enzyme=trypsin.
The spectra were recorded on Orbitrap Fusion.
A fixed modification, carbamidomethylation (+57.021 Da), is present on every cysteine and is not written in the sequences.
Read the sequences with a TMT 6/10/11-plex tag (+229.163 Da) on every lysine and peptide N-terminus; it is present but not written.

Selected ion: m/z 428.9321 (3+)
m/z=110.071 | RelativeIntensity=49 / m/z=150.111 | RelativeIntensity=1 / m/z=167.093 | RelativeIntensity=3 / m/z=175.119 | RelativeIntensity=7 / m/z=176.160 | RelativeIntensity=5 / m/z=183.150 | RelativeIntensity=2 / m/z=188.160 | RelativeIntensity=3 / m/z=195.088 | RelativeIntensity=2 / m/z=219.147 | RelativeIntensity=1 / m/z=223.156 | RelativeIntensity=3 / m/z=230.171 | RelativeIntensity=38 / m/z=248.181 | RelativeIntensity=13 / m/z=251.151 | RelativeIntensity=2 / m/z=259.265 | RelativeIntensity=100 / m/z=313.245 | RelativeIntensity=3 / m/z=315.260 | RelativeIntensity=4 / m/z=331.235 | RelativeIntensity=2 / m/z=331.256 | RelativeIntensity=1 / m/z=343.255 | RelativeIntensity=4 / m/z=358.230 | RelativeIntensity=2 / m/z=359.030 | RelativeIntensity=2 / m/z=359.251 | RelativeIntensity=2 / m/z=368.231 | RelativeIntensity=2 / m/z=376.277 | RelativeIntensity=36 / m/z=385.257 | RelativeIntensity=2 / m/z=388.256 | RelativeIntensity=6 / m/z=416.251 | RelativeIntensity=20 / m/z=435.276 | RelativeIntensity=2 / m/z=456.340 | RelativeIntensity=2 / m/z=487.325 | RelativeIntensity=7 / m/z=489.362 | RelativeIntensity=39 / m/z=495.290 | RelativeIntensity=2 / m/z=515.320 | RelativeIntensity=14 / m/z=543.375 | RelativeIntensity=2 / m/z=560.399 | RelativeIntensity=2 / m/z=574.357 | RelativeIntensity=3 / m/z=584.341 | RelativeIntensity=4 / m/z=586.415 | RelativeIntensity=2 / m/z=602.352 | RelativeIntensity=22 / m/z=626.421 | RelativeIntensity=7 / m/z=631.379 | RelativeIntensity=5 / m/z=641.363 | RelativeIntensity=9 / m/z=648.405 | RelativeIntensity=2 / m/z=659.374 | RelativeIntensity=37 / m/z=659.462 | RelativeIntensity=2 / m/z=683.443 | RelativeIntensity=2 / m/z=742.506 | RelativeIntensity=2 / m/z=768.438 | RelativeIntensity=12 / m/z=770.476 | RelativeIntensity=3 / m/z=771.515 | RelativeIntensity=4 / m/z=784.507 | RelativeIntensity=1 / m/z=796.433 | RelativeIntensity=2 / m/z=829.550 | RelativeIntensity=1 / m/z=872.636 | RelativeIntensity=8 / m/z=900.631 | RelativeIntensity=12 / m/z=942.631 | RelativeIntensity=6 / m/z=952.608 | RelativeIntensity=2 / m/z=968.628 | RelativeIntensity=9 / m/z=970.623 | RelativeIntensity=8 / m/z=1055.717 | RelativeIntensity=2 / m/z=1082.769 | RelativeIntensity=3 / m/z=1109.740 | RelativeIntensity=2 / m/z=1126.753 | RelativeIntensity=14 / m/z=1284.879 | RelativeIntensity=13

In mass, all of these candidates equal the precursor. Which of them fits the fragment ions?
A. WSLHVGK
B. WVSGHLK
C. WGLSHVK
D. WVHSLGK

Select B (WVSGHLK). Number of matched b and y ions: 3 for A, 11 for B, 3 for C and 5 for D.

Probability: 99%
Peak labels:
ion	m/z
imm(H)	110.071
y2	489.362
whole tag	230.171
b4	659.374
y1	376.277
b3	602.352
b1	416.251
b2	515.320
a5	768.438
b4-H2O	641.363
a2	487.325
y3	626.421
a1	388.256
a4	631.379
b3-H2O	584.341
y5	770.476
internal GH-CO	167.093
a3	574.357
internal HL-CO	223.156
y6++	435.276
y4	683.443
b5	796.433
internal HL	251.151
y1-NH3	359.251
internal GH	195.088